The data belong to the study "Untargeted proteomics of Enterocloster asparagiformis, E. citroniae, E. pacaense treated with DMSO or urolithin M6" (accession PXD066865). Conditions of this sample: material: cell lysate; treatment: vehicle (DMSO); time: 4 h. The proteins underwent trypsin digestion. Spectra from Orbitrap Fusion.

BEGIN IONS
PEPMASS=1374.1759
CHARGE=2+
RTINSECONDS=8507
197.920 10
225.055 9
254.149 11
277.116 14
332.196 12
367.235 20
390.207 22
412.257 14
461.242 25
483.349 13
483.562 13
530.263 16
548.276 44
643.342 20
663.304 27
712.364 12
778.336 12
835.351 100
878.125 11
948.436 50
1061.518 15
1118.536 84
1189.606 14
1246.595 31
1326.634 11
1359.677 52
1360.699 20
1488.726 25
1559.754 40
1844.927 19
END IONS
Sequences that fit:
* ALFESIGGEGQVAELQGLLGDDSATNR | high, 99%
Chemical formula: C116H187N33O44
Precursor mass error: -1.4 ppm
Cleavages seen: 14 of 26
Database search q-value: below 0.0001
Measured neutral mass: 2746.337 Da
Residues whose order the peaks leave open: A1-F3, I6-V12, D22-A24, T25-R27
Assigned peaks:
ion	m/z
y8	835.351
y11	1118.536
y13	1359.677
y9	948.436
b5	548.276
y15	1559.754
y12	1246.595
y6	663.304
y14	1488.726
b4	461.242
y3	390.207
b6-H2O	643.342
b5-H2O	530.263
y10	1061.518
FE internal	277.116
LQGL internal	412.257
y7	778.336
b3	332.196